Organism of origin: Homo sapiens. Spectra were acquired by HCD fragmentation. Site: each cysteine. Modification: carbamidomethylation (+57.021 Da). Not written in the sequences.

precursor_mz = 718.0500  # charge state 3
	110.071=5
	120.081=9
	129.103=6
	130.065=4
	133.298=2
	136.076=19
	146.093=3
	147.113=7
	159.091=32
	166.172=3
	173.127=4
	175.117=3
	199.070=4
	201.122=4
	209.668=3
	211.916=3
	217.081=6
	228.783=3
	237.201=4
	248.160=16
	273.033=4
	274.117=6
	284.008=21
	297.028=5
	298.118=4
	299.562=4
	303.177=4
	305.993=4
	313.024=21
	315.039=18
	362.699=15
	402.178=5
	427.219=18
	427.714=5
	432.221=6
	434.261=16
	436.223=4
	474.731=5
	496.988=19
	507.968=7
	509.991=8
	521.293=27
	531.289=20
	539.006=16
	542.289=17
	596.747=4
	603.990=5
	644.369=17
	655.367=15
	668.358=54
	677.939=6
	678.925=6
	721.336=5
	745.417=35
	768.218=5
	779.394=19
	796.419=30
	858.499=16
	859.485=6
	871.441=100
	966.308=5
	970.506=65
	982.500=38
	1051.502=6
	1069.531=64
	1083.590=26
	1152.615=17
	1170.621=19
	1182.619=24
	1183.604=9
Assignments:
120.08 → imm(F)
129.10 → y(1)-H2O
147.11 → y(1)
159.09 → imm(W)
173.13 → internal-LS-CO
199.07 → internal-SE-H2O
201.12 → internal-LS
217.08 → internal-SE
248.16 → y(2)
274.12 → internal-SW
362.70 → b(6)-H2O^2
402.18 → internal-SWQ
427.22 → b(7)-H2O^2
427.71 → b(7)-NH3^2
434.26 → y(4)
436.22 → b(7)^2
521.29 → y(5)
542.29 → b(4)
655.37 → b(5)
668.36 → y(6)
779.39 → y(7)-NH3
796.42 → y(7)
871.44 → b(7)
970.51 → b(8)
982.50 → y(8)
1069.53 → y(9)
1083.59 → b(9)
1152.62 → b(10)-H2O
1170.62 → b(10)
1182.62 → y(10)
Candidates:
  RWAQLSEVLSWQFSSVTK, good, 90%
Modified residues: none | Formula: C99H150N26O28 | Calculated mass: 2151.1113 Da | Precursor mass error: +7.8 ppm | Matched intensity: 66% | Bonds covered: 12 of 17 | Source protein: Signal transducer and activator of transcription 1-alpha/beta (STAT1, P42224) | Location: 494-511 | Taxon: Homo sapiens | Observed mass: 2151.128 Da | Residues whose order the peaks leave open: R1-Q4, S6-E7, S15-V16